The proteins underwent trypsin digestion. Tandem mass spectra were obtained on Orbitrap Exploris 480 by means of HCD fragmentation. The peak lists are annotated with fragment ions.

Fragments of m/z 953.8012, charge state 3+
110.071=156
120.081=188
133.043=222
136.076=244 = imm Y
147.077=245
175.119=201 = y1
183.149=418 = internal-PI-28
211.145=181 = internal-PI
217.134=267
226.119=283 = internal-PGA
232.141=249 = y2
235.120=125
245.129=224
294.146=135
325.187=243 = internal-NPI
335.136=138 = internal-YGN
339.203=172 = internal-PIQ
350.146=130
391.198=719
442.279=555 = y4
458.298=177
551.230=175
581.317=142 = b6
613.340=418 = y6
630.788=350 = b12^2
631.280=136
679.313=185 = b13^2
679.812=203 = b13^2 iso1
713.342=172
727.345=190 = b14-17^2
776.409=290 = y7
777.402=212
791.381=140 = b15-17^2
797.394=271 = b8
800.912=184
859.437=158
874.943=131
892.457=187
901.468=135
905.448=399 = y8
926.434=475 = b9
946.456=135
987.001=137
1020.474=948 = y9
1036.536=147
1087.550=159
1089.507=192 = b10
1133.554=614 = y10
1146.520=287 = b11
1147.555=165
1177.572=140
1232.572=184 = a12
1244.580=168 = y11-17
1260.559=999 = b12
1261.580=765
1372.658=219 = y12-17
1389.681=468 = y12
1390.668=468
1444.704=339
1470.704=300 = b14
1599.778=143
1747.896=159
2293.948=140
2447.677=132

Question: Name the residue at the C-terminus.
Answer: R = arginine.

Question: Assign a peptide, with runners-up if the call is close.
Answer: RPGAQATDEYGNPIQQLDEYGNPIGR [90%]

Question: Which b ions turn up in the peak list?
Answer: b6, b8, b9, b10, b11, b12, b13 and b14.